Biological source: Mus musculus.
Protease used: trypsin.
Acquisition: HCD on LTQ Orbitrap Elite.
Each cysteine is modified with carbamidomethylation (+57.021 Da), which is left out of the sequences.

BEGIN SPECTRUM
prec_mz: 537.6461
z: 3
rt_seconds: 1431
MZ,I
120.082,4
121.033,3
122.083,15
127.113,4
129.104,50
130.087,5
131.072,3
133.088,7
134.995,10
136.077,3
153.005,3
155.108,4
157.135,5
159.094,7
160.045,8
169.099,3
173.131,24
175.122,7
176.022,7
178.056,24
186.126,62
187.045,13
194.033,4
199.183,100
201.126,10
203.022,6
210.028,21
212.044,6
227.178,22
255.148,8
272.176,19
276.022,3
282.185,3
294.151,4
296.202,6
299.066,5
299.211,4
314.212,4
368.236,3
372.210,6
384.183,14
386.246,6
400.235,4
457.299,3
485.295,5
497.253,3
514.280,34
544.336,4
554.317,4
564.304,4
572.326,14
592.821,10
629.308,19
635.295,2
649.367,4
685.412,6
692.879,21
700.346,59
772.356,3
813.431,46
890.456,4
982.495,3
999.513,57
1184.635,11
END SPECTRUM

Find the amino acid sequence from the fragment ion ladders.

For the precursor at m/z 537.6461 in charge state 3+, the neutral mass is 1609.916 Da.

The y ladder begins at 19.018 (water plus a proton) and is read from the C-terminus:
y1 175.122: +156.104 = R
y2 272.176: +97.054 = P
y3 400.235: +128.059 = Q
y4 514.280: +114.045 = N
y5 629.308: +115.028 = D
y6 700.346: +71.038 = A
y7 813.431: +113.085 = L/I
y8 999.513: +186.082 = W
y10 1184.635: +185.122 = tentatively G + K, order unknown
Going from the last y ion to the whole peptide (MH+): 426.29 = residues left unassigned

Start at 1.007 (a proton) and follow the b series from the N-terminus:
b2 227.178: +226.171 = tentatively L/I + L/I
b3 314.212: +87.034 = S

Across the two ladders, b 314.212 to the complement of y 1184.635: 113.08 = L/I

Putting the steps together: [226.171]SL[185.122]WLADNQPR. This is not a full sequence. L stands for leucine or isoleucine, which have the same mass.

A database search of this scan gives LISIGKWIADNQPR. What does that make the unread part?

226.171: LI, 226.168 by calculation
185.122: GK, 185.116 by calculation
Whole peptide: calculated 1609.894 Da, measured 1609.916.

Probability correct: 0.90
Identified fragments: 175.12 (y1), 272.18 (y2), 400.24 (y3), 514.28 (y4), 629.31 (y5), 700.35 (y6), 813.43 (y7), 999.51 (y8), 564.30 (y9++), 1184.64 (y10), 592.82 (y10++), 649.37 (y11++), 692.88 (y12++), 227.18 (b2), 314.21 (b3), 255.15 (y2-NH3), 497.25 (y4-NH3), 982.50 (y8-NH3), 296.20 (b3-H2O), 199.18 (a2), 173.13 (int(IS-CO)), 186.13 (int(GK)), 201.13 (int(IS)), 299.21 (int(IGK)), 372.21 (int(GKW)), 386.25 (int(SIGK)), 485.30 (int(IGKW)), 159.09 (W immonium)